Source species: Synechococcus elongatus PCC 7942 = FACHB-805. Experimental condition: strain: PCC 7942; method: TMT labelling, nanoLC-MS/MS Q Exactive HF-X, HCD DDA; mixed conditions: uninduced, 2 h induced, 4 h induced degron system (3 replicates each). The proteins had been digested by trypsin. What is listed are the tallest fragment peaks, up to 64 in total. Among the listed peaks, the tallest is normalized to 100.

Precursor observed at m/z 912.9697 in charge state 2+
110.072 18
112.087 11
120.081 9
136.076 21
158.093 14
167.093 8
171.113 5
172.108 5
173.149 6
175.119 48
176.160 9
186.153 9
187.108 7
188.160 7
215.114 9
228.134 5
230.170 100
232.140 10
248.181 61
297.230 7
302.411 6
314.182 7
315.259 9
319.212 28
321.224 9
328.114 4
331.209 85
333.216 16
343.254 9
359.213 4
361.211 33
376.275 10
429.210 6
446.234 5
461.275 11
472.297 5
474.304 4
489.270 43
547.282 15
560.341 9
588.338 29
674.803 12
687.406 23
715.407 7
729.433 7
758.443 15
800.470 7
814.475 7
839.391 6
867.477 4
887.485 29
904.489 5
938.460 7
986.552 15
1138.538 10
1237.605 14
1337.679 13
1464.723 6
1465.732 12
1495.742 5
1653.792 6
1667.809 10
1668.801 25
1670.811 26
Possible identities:
* [+229.1629]-MQVVAEVYETDVGR (high)
Chemical formula: C76[13C]4H130N19[15N]O26S | Matched intensity: 61% | Cleavages seen: 12 of 13 | Precursor neutral mass: 1823.925 Da | Order not shown by the fragments: Y8-E9
Ion assignments: 230.170 (cleaved tag), 331.209 (y3), 175.119 (y1), 489.270 (b2), 361.211 (b1), 588.338 (b3), 887.485 (b6), 687.406 (b4), 136.076 (imm. Y), 333.216 (a1), 758.443 (b5), 547.282 (y5), 986.552 (b7), 1237.605 (y11), 158.093 (y1-NH3), 112.087 (imm. R-NH3), 461.275 (a2), 1138.538 (y10), 232.140 (y2), 560.341 (a3), 215.114 (y2-NH3), 314.182 (y3-NH3), 938.460 (y8), 1464.723 (y13), 429.210 (y4-NH3), 839.391 (y7), 228.134 (int(QV)), 446.234 (y4), 171.113 (int(VA))